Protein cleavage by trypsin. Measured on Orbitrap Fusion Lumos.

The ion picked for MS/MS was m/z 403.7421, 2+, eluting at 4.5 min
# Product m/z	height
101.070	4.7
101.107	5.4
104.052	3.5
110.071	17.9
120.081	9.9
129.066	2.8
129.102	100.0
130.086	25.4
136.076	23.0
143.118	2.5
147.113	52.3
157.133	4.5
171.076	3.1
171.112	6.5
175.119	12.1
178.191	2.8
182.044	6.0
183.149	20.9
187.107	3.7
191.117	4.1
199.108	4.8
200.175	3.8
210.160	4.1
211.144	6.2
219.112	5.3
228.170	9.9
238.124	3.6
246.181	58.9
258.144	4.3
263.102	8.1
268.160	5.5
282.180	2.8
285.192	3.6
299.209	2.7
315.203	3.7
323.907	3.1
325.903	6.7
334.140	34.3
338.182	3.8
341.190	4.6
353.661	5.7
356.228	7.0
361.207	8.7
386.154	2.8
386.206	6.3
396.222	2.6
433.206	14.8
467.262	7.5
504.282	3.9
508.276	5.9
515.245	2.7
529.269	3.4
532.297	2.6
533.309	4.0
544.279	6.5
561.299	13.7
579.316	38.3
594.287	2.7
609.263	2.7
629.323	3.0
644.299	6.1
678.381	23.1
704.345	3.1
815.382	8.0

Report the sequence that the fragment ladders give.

The precursor at m/z 403.7421, charge 2+, has a neutral mass of 805.470 Da.

y ions in order from the C-terminus, measured from water plus a proton (19.018):
y1 147.113: +128.095 = K
y2 246.181: +99.068 = V
y3 361.207: +115.026 = D
y4 508.276: +147.069 = F
y5 579.316: +71.040 = A
y6 678.381: +99.065 = V
Remainder from the last y ion to MH+: 128.10 = K

b series, reading in from the N-terminus, initial value a proton (1.007):
b2 228.170: +227.163 = perhaps K + V (order unknown)
b3 299.209: +71.039 = A
b5 561.299: +262.090 = perhaps D + F, or M + M (order unknown)
What remains between the final b ion and the whole peptide (MH+, less water)? 227.17 = perhaps K + V (order unknown)

The match is the peptide KVAFDVK. Its calculated mass is 805.470 Da.

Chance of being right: 99%
Fragment assignments:
mz,ion
101.107,a1
120.081,immonium F
129.102,y1-H2O
130.086,y1-NH3
143.118,int VA-CO
147.113,y1
171.112,int VA
191.117,int AF-CO
200.175,a2
210.160,b2-H2O
211.144,b2-NH3
219.112,int AF
228.170,b2
246.181,y2
263.102,int FD
282.180,b3-NH3
299.209,b3
334.140,int AFD
361.207,y3
433.206,int VAFD
508.276,y4
533.309,a5
544.279,b5-NH3
561.299,b5
579.316,y5
678.381,y6